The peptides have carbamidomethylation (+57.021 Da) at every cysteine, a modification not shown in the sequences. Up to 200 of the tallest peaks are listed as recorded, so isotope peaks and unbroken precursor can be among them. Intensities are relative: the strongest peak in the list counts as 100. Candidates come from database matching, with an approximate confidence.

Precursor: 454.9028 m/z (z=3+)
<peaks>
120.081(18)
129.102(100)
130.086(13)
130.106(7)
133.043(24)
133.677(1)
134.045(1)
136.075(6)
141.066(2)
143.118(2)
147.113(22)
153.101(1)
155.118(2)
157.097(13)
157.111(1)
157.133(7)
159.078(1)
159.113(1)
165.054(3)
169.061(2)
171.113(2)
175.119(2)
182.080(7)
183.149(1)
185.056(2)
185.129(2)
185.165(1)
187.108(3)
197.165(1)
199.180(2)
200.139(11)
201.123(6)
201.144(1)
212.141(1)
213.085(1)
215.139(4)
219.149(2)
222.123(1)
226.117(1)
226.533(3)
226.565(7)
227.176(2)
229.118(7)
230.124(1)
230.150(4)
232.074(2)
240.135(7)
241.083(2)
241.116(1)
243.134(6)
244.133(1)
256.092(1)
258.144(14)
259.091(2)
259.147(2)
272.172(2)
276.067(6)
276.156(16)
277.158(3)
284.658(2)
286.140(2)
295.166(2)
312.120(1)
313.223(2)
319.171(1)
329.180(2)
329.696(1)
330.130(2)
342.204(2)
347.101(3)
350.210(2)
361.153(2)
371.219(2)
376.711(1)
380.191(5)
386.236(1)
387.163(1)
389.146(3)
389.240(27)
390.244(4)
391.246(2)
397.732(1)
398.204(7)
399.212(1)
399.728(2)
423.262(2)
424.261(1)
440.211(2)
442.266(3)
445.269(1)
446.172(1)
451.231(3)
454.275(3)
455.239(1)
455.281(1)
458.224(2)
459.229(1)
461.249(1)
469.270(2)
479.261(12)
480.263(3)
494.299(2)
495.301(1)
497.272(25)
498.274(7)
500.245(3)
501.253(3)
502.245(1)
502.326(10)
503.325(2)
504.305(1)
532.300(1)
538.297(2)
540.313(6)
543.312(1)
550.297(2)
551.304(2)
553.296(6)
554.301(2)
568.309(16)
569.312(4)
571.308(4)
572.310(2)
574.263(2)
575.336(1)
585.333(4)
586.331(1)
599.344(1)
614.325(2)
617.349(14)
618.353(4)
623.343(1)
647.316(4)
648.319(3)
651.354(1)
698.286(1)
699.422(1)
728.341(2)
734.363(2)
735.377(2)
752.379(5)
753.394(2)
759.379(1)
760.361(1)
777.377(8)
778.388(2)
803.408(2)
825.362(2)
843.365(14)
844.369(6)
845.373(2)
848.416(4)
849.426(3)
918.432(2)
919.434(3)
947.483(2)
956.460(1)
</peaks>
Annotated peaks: 147.113: y1 | 276.156: y2 | 389.240: y3 | 502.326: y4 | 617.349: y5 | 777.377: y6 | 848.416: y7 | 947.483: y8 | 538.297: y9++ | 258.144: b5++ | 129.102: y1-H2O | 130.086: y1-NH3 | 599.344: y5-H2O | 759.379: y6-H2O | 760.361: y6-NH3 | 380.191: y6-H2O++ | 169.061: b2-H2O | 398.204: b4-H2O | 497.272: b5-H2O | 568.309: b6-H2O | 284.658: b6-H2O++ | 728.341: b7-H2O | 843.365: b8-H2O | 956.460: b9-H2O | 159.078: a2 | 342.204: int. DIL | 347.101: int. ACD | 386.236: int. GTKV | 389.146: int. CDI | 446.172: int. VACD | 133.043: imm C(cam) | 130.106: y1-H2O 13C | 134.045: imm C(cam) 13C | 277.158: y2 13C | 390.244: y3 13C | 391.246: y3 13C2 | 498.274: b5-H2O 13C | 503.325: y4 13C | 569.312: b6-H2O 13C | 618.353: y5 13C | 844.369: b8-H2O 13C | 845.373: b8-H2O 13C2 | 849.426: y7 13C
Proposed sequence: EGTKVACDILEK
Probability: 0.99
Formula: C57H99N15O21S; Precursor mass error: +0.4 ppm; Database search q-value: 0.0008; Protein: NADH:ubiquinone oxidoreductase, NADH-binding (51 kD) subunit (Ferpe_1116, H9UCH4); Measured neutral mass: 1361.687 Da

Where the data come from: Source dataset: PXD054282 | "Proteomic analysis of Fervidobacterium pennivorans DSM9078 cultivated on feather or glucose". Species sampled: Fervidobacterium pennivorans DSM 9078. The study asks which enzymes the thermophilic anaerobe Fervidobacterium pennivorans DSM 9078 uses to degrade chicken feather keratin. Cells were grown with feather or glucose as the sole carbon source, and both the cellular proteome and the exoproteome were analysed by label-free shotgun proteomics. Recorded for this sample: strain: DSM 9078; genome: CP003260. The protease here was trypsin. Which instrument? Orbitrap Exploris 480.